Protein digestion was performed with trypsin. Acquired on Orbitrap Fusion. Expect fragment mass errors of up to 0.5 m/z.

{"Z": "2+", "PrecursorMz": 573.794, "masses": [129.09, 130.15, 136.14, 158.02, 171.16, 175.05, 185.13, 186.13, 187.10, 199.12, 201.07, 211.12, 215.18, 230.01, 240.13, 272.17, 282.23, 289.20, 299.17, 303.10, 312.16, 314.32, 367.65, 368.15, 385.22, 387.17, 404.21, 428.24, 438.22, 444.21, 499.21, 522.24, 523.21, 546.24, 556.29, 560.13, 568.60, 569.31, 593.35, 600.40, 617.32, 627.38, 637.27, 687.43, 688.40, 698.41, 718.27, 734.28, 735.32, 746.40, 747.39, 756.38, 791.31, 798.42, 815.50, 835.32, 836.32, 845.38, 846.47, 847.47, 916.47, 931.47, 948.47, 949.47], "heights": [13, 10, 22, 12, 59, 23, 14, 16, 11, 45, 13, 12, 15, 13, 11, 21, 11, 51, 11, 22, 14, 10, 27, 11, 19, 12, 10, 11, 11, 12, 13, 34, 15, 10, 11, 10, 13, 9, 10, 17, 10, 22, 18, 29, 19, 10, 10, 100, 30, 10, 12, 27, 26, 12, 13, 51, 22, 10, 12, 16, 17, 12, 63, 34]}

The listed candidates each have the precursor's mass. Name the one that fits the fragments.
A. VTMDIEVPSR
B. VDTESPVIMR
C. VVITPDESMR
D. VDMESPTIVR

Choose C, VVITPDESMR.

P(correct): 99%
What each peak is: {"175.05": "y1", "522.24": "y4", "637.27": "y5", "734.28": "y6", "367.65": "y6++", "835.32": "y7", "948.47": "y8", "199.12": "b2", "312.16": "b3", "171.16": "a2", "385.22": "a4", "523.21": "y4 13C", "735.32": "y6 13C", "836.32": "y7 13C", "949.47": "y8 13C"}